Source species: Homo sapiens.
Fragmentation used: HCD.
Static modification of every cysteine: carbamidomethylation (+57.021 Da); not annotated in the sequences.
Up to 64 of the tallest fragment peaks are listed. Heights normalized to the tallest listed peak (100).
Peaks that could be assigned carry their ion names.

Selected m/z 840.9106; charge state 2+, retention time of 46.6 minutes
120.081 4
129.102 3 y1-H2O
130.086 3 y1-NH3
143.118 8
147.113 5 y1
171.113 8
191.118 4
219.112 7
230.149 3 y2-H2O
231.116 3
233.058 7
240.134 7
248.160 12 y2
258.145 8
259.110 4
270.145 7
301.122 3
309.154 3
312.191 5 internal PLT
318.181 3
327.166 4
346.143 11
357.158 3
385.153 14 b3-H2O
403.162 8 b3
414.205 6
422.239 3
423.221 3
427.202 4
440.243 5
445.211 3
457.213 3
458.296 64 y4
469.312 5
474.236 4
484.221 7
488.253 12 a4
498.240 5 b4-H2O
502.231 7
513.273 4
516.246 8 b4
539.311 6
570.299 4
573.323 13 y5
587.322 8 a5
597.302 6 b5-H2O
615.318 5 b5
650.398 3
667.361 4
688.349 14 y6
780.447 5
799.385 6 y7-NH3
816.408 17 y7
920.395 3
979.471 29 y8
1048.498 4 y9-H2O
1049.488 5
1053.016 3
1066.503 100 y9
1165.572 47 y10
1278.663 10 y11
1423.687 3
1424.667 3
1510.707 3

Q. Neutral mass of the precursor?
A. 1679.807 Da. Working: subtract the proton mass 1.00728 from the m/z, then multiply by 2.

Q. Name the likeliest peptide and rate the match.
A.
#1 [+42.0106]-LSCLVSYQDDPLTK 99%

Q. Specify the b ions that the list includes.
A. b3, b4 and b5.